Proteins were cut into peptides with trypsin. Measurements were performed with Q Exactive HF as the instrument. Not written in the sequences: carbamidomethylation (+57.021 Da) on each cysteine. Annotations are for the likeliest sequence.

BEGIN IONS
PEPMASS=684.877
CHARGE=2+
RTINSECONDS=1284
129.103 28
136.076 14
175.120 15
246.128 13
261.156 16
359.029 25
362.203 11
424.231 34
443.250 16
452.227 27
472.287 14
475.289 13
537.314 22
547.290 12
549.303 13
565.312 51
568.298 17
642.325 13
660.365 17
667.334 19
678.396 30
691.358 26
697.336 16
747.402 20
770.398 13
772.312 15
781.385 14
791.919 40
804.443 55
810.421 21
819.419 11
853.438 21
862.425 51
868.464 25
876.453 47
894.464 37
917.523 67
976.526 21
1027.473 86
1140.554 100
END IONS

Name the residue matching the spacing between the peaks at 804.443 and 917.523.
Observed difference: 113.080. Matching residue: leucine or isoleucine (L/I). Residue mass: 113.084.

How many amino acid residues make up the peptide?
The peptide is 12 residues long.

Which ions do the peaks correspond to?
261.156 -> y2, 362.203 -> y3, 475.289 -> y4, 691.358 -> y6, 804.443 -> y7, 917.523 -> y8, 452.227 -> b4, 565.312 -> b5, 678.396 -> b6, 894.464 -> b8, 129.103 -> y1-H2O, 547.290 -> b5-H2O, 747.402 -> b7-H2O, 876.453 -> b8-H2O, 424.231 -> a4, 537.314 -> a5, 443.250 -> internal LISE

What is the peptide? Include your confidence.
LSNHLISEITNK
Confidence: firm

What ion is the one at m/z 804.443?
The peak at m/z 804.443 is the ion y7, which here means the last 7 residues (ISEITNK), charge 1+.

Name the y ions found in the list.
y2, y3, y4, y6, y7 and y8.

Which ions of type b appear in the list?
b4, b5, b6 and b8.